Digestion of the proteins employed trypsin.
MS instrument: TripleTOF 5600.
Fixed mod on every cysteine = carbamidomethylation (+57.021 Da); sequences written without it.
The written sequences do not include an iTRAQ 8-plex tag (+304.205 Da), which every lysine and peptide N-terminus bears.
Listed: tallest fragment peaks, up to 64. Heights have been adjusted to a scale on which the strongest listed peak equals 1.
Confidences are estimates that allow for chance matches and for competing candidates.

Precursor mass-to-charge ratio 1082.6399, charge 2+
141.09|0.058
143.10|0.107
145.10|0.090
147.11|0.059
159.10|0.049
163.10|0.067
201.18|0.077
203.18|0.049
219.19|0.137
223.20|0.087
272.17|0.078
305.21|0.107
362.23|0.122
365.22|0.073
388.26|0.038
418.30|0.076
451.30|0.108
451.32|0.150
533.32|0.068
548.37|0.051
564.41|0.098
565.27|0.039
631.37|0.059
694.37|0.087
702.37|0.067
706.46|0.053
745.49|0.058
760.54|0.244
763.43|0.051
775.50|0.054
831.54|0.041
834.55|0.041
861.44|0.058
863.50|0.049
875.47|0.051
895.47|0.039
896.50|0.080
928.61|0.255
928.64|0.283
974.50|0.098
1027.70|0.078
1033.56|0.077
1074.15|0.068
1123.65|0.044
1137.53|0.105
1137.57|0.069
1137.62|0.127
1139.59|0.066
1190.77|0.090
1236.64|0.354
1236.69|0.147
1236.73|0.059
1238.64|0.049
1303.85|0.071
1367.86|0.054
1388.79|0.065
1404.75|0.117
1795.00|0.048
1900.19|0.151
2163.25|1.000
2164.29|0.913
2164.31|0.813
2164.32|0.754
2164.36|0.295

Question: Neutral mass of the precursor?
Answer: 2163.265 Da, from (m/z − 1.00728) × 2.

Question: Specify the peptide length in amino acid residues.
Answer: Residues: 14.

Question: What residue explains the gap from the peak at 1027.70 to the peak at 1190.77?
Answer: Difference 163.07, in line with tyrosine (Y) (residue mass 163.06).

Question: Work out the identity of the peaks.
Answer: 362.23 (b1), 451.32 (y1), 564.41 (y2), 760.54 (y4), 861.44 (b5), 928.61 (y6), 974.50 (b6), 1027.70 (y7), 1137.57 (b7), 1190.77 (y8), 1236.64 (b8), 1303.85 (y9), 1404.75 (b10)

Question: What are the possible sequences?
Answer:
1. GPQCNLYVPAPVLK: high